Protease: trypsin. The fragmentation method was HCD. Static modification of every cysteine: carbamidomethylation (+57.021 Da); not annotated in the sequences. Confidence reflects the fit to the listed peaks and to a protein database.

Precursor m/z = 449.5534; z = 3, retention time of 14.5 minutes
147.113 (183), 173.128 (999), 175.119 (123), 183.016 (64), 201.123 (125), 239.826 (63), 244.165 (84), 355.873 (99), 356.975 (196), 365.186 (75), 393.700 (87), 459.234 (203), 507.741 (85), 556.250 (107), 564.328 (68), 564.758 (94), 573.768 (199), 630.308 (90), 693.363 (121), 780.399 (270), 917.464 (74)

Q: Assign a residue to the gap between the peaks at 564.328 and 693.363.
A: They sit 129.035 apart, and that matches glutamate (E) (residue mass 129.043).

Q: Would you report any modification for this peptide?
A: The answer is no.

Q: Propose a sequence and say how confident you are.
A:
* SLDNHSENFKR (99%)

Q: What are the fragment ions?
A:
175.119	y1
564.328	y4
693.363	y5
780.399	y6
917.464	y7
459.234	y7++
573.768	y9++
630.308	y10++
201.123	b2
507.741	y8-NH3++
564.758	y9-H2O++
173.128	a2

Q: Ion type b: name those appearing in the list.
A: b2.